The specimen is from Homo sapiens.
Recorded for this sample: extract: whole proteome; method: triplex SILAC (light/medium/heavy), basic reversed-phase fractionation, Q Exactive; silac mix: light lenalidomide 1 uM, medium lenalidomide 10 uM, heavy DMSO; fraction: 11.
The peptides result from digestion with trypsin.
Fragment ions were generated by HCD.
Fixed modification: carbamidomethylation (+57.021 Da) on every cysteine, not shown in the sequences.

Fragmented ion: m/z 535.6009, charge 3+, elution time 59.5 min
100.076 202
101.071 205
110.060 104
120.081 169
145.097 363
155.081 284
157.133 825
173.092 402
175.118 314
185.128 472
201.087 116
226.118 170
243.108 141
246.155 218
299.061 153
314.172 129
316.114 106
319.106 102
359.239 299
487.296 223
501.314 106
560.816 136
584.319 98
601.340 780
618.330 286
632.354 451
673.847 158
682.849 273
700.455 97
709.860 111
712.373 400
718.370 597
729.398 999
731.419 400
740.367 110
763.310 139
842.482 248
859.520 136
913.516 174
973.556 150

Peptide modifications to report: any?
No modifications to list.

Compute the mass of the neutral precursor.
It is 1603.781 Da, since (m/z − 1.00728) × 3 gives that value.

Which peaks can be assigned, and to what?
y1 +R at 175.118 | y2 +A at 246.155 | y3 +L at 359.239 | y4 +Q at 487.296 | y5 +N at 601.340 | y6 +Q at 729.398 | y7 +I at 842.482 | y8 +A at 913.516 | b2 +AL at 185.128 | b3 +E at 314.172 | b7 at 763.310 | y5-17 at 584.319 | y6-17 at 712.373 | a2 at 157.133 | internal QN at 243.108 | internal SCA at 319.106 | imm(Q) at 101.071

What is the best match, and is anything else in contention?
* ALEMSCAIQNQLAR 99%

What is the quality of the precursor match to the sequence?
The calculated m/z is 535.6010, so the error is -0.1 ppm.

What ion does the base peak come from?
Identity of m/z 729.398: y6 - the last 6 residues (QNQLAR), charge 1+.

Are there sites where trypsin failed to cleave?
No site was missed.

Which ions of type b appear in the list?
b2, b3 and b7.